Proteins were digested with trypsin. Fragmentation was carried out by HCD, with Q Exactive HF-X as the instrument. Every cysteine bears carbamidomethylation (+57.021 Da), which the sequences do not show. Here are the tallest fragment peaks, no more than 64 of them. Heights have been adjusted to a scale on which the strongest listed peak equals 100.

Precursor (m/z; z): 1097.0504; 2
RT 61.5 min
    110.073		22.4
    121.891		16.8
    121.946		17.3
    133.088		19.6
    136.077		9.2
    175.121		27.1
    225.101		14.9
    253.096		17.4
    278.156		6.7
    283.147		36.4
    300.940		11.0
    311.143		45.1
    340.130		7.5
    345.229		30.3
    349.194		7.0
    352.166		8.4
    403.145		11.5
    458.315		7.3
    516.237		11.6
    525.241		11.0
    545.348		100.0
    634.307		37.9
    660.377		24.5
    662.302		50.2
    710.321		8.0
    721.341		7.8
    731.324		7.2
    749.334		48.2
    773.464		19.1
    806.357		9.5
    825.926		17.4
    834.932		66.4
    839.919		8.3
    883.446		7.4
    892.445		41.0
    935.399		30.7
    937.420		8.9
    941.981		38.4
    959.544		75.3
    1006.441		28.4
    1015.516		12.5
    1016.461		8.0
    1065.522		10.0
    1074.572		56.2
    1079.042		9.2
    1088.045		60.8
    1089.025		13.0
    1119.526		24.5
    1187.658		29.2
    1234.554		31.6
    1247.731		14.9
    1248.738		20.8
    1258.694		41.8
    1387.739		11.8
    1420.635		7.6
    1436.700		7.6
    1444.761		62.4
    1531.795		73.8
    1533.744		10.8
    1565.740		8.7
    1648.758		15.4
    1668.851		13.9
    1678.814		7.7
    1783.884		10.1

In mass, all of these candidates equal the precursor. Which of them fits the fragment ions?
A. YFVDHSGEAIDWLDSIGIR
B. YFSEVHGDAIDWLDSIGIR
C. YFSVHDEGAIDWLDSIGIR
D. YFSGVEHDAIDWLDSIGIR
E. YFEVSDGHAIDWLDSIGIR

Selected: A, YFVDHSGEAIDWLDSIGIR.

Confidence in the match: near certain, 99%
Ion assignments: 175.121: y_1; 345.229: y_3; 458.315: y_4; 545.348: y_5; 660.377: y_6; 773.464: y_7; 959.544: y_8; 1074.572: y_9; 1187.658: y_10; 1258.694: y_11; 1387.739: y_12; 1444.761: y_13; 1531.795: y_14; 1668.851: y_15; 834.932: y_15++; 1783.884: y_16; 892.445: y_16++; 941.981: y_17++; 1015.516: y_18++; 311.143: b_2; 525.241: b_4; 662.302: b_5; 749.334: b_6; 806.357: b_7; 935.399: b_8; 1006.441: b_9; 1119.526: b_10; 1234.554: b_11; 1420.635: b_12; 1648.758: b_14; 825.926: y_15-H2O++; 883.446: y_16-H2O++; 731.324: b_6-H2O; 283.147: a_2; 634.307: a_5; 721.341: a_6; 1088.045: precursor-H2O++; 225.101: int HS; 253.096: int DH; 340.130: int DHS; 352.166: int VDH; 110.073: immonium H; 136.077: immonium Y